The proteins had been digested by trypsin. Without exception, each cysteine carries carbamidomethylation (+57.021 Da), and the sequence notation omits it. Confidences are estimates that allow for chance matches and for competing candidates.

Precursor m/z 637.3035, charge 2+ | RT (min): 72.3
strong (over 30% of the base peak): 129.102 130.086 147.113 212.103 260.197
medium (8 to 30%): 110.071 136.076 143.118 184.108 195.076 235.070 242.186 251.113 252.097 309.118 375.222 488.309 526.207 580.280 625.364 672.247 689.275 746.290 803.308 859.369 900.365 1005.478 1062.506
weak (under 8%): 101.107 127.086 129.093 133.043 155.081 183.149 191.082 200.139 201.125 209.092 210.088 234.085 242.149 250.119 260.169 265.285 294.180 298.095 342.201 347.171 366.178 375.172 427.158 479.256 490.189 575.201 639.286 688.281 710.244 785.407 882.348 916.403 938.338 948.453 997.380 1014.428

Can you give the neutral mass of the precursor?
1272.592 Da, which is the difference m/z − 1.00728 multiplied by 2.

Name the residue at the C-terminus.
Lysine, symbol K.

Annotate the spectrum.
147.113 [y1 +K]; 260.197 [y2 +L]; 375.222 [y3 +D]; 488.309 [y4 +I]; 625.364 [y5 +H]; 785.407 [y6 +C]; 948.453 [y7 +Y]; 1005.478 [y8 +G]; 1062.506 [y9 +G]; 580.280 [y10++ +P]; 212.103 [b2 +NP]; 1014.428 [b9]; 129.102 [y1-H2O]; 130.086 [y1-NH3]; 242.186 [y2-H2O]; 195.076 [b2-NH3]; 251.113 [b3-H2O]; 252.097 [b3-NH3]; 309.118 [b4-NH3]; 882.348 [b8-NH3]; 997.380 [b9-NH3]; 184.108 [a2]; 127.086 [PG-CO internal]; 155.081 [PG internal]; 298.095 [CH internal]; 342.201 [IDL internal]; 366.178 [HID internal]; 526.207 [CHID internal]; 101.107 [imm. K]; 110.071 [imm. H]; 133.043 [imm. C(cam)]; 136.076 [imm. Y]

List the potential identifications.
NPGGYCHIDLK 99%

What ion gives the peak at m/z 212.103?
m/z 212.103 corresponds to b2, i.e. the first 2 residues (NP), charge 1+.

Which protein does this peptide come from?
Peptide methionine sulfoxide reductase MsrA (msrB, A0AAE7P626, Helicobacter pylori), residues 179 to 189; the same sequence is also encoded elsewhere (other genes: 1).